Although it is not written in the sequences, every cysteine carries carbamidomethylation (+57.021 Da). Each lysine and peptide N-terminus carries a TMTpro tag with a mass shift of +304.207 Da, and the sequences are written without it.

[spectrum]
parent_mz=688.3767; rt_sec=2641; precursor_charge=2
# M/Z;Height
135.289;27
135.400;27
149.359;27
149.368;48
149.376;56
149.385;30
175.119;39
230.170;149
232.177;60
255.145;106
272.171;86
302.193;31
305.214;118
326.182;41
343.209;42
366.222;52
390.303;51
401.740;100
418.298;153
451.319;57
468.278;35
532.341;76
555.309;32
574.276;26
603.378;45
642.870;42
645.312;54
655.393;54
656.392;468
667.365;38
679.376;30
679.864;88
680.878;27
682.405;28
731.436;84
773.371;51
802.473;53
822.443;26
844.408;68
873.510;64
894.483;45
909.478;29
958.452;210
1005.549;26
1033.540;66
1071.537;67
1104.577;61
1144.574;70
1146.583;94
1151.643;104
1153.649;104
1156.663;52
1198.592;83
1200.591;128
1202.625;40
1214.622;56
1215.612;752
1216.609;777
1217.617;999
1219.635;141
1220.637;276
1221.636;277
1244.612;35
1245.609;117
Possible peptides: {"LNAQAACAPR": 0.99}
Mods: only the fixed ones | Precursor mass error: +1.9 ppm | Intensity explained: 22% | Cleavages seen: 9 of 9 | From protein: Nestin (NES, P48681) | Position in protein: 151-160 | Protein's organism: Homo sapiens | Order taken from the database: none
Interpreted peaks: 958.452 is y9 | 418.298 is b1 | 305.214 is whole tag | 255.145 is y2-NH3 | 679.864 is p-NH3^2 | 272.171 is y2 | 731.436 is b4 | 532.341 is b2 | 844.408 is y8 | 1033.540 is b7 | 873.510 is b6 | 1104.577 is b8 | 645.312 is y6 | 802.473 is b5 | 773.371 is y7 | 390.303 is a1 | 603.378 is b3 | 343.209 is y3 | 326.182 is y3-NH3 | 175.119 is y1 | 679.376 is p-H2O^2 | 574.276 is y5 | 1005.549 is a7

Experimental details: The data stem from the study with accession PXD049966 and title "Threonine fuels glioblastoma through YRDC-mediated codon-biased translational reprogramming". Sample species: Homo sapiens. Sample conditions: strain: GSC456; material: glioblastoma stem cells; health: glioblastoma; fraction: 04. Proteolysis: trypsin. The peptide ions were fragmented by HCD; the mass spectrometer was Orbitrap Fusion Lumos.